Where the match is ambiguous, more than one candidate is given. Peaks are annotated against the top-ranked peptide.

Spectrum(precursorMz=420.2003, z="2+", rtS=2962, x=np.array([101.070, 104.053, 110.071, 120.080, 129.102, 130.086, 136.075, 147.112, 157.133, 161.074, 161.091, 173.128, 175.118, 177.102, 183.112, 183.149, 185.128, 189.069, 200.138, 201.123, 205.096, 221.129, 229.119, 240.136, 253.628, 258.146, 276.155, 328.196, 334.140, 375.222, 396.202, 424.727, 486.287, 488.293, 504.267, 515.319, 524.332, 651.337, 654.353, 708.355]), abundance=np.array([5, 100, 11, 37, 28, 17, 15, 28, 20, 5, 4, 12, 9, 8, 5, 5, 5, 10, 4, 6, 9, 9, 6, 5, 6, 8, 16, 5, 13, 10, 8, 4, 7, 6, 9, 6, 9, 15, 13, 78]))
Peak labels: 147.112 is y1, 276.155 is y2, 375.222 is y3, 504.267 is y4, 651.337 is y5, 708.355 is y6, 189.069 is b2, 129.102 is y1-H2O, 130.086 is y1-NH3, 258.146 is y2-H2O, 161.074 is a2, 177.102 is int GF-CO, 201.123 is int EV-CO, 205.096 is int GF, 229.119 is int EV, 334.140 is int GFE, 104.053 is imm M, 120.080 is imm F
ID: MGFEVEK
Confidence: 99%
Modifications: none | Precursor mass error: -4.1 ppm | Intensity explained: 70% | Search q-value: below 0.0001 | Measured neutral mass: 838.386 Da | Order not shown by the fragments: none

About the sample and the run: Sample: Cricetulus griseus. The sample: strain: CHO-K1 (monoclonal antibody producing); material: cells; medium: SFM-II; treatment: 37 °C (no shift). Proteolytic enzyme: trypsin. Mass spectrometer: Orbitrap Eclipse. Fragmentation method: HCD.